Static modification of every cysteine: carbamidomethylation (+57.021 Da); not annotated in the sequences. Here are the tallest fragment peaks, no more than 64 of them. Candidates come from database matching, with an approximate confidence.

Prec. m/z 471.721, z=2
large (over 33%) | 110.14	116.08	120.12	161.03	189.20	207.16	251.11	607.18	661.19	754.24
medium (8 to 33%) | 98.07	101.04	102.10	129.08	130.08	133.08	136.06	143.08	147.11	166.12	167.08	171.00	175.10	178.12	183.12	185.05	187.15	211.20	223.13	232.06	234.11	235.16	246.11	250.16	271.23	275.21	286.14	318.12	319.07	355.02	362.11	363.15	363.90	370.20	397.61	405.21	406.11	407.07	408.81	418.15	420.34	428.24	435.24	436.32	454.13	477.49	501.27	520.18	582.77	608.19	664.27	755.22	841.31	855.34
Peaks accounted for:
147.11 y1
246.11 y2
406.11 y3
520.18 y4
607.18 y5
754.24 y6
841.31 y7
189.20 b2
129.08 y1-H2O
171.00 b2-H2O
318.12 b3-H2O
161.03 a2
120.12 imm. F
608.19 y5 isotope
755.22 y6 isotope
Suggested sequence: TSFSNCVK - 99%
Modifications: only the fixed ones; Chemical formula: C39H63N11O14S; Share of listed intensity explained: 39%; Cleavages seen: 7 of 7; Precursor neutral mass: 941.427 Da

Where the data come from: The biological material was derived from Plasmodium berghei anka. Expect fragment mass errors of up to 0.5 m/z.